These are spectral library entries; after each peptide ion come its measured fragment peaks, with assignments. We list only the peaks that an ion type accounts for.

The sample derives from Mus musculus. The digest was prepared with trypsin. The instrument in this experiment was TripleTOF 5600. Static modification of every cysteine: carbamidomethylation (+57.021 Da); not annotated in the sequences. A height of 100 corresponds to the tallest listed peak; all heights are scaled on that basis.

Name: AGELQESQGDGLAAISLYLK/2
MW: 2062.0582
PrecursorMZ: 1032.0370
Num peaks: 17
136.079 63 Imm-Y
258.109 100 b3
260.195 27 y2
364.187 23 int(SLY)
371.186 40 b4
423.268 37 y3
536.347 23 y4
623.388 76 y5
736.462 40 y6
807.492 30 y7
825.379 18 b8-H2O
1048.617 30 y10
1163.654 27 y11
1220.667 40 y12
1330.732 20 y13-H2O
1348.735 31 y13
1435.765 67 y14
Confidence: 0.99

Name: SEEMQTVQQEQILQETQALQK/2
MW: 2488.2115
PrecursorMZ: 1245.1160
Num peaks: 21
189.091 23 a2
217.083 44 b2
328.112 22 b3-H2O
346.130 100 b3
388.253 25 y3
459.293 57 y4
477.163 41 b4
570.327 22 y5-NH3
688.264 35 b6-H2O
688.395 70 y6
706.283 22 b6
787.315 66 b7-H2O
927.497 22 y8-H2O
928.456 44 y8-NH3
945.482 44 y8
1058.565 71 y9
1061.468 24 b9
1282.706 32 y11-NH3
1299.745 44 y11
1411.725 34 y12-NH3
1428.751 55 y12
Confidence: 0.99